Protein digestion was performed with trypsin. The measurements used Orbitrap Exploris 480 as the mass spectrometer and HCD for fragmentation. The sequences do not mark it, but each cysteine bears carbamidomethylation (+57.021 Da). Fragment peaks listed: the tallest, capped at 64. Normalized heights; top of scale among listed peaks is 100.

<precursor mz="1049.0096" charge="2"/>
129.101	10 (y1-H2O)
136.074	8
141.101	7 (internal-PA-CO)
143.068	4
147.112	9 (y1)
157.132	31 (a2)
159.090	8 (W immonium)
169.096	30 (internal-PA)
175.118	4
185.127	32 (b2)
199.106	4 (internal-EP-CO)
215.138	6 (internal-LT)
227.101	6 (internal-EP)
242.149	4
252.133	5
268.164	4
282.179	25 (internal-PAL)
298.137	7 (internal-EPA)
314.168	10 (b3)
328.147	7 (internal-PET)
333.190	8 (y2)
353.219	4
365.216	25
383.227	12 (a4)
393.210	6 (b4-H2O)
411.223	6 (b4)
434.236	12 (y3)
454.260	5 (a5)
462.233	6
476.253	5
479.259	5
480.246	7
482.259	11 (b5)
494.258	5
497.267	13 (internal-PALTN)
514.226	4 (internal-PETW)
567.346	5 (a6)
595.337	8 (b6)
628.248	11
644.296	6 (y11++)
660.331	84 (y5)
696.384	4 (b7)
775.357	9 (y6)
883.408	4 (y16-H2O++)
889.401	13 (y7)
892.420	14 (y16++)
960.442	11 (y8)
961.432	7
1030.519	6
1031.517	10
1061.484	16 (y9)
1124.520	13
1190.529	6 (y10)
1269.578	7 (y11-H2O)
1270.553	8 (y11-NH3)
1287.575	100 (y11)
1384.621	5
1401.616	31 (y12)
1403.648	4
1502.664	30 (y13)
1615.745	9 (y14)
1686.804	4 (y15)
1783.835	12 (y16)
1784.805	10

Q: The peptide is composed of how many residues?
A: The peptide has 19 residues.

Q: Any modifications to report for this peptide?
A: None.

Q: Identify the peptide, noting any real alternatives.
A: AIEPALTNPETANDPETWK (confident, 99%)

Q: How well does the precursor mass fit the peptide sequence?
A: Taking 1049.0104 as the calculated m/z, the error equals -0.7 ppm.

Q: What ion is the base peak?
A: The ion y11 gives the peak at m/z 1287.575; it corresponds to the last 11 residues (PETANDPETWK), charge 1+.